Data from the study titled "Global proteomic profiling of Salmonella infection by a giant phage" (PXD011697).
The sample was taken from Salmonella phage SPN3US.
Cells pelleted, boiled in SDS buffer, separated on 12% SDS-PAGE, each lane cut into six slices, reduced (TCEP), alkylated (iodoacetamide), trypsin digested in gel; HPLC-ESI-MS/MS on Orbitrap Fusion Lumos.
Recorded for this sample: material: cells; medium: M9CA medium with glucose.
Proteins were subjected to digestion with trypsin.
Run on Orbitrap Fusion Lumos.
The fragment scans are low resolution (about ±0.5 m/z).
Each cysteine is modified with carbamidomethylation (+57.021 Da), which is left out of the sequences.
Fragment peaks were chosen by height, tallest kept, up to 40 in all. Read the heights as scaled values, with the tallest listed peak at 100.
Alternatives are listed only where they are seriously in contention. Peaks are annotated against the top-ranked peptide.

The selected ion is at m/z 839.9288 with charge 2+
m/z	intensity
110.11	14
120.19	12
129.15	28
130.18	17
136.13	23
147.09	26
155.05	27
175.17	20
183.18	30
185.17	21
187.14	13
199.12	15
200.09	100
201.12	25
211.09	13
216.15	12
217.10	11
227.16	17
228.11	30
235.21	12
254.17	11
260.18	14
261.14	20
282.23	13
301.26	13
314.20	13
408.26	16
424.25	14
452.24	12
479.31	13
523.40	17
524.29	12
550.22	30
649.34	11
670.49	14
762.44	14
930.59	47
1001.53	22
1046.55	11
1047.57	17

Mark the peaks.
m/z 147.09: y1 +K
m/z 261.14: y3 +GG
m/z 408.26: y4 +F
m/z 479.31: y5 +A
m/z 550.22: y6 +A
m/z 649.34: y7 +V
m/z 762.44: y8 +L
m/z 930.59: y10 +PA
m/z 129.15: b2 +AG
m/z 200.09: b3 +A
m/z 301.26: b4 +T
m/z 187.14: y2-NH3
m/z 120.19: imm F

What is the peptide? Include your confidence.
AGATSEMTPALVAAFGGK
ID confidence: very high, 99%
Could also be: n/a

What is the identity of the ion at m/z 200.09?
The peak at m/z 200.09 is the ion b3, which here means the first 3 residues (AGA), charge 1+.